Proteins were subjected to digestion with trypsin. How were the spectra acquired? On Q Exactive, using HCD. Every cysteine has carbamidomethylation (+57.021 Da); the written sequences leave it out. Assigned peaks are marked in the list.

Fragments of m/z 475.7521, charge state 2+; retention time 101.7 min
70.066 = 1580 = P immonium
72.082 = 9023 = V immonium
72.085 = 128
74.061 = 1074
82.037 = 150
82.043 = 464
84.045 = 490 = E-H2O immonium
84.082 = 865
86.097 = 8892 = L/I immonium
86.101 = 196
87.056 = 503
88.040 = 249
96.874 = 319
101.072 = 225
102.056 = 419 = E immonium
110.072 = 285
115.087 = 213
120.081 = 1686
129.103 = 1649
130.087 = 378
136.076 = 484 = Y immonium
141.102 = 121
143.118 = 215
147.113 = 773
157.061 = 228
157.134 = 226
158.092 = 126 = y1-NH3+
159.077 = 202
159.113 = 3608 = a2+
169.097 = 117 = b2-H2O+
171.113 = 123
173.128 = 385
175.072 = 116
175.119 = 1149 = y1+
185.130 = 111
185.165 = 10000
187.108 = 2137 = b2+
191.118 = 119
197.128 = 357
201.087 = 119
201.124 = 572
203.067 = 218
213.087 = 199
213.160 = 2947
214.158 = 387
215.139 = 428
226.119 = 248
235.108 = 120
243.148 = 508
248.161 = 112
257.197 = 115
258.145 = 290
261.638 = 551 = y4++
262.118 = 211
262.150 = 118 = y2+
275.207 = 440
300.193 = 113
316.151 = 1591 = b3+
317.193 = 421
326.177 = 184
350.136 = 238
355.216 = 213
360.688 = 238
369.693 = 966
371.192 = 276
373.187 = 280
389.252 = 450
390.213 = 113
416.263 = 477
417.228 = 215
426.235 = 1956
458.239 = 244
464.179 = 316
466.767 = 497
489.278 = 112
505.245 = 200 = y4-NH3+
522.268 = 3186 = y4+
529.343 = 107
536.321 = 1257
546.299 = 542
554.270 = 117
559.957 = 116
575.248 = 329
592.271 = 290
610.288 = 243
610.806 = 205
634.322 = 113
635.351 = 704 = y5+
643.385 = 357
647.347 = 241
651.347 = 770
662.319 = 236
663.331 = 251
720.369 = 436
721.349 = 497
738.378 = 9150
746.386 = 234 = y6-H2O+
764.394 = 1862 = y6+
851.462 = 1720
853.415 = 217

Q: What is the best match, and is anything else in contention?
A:
- SVEIPYSR, probability 98%

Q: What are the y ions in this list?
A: y1, y2, y4, y5 and y6.

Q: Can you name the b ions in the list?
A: b2 and b3.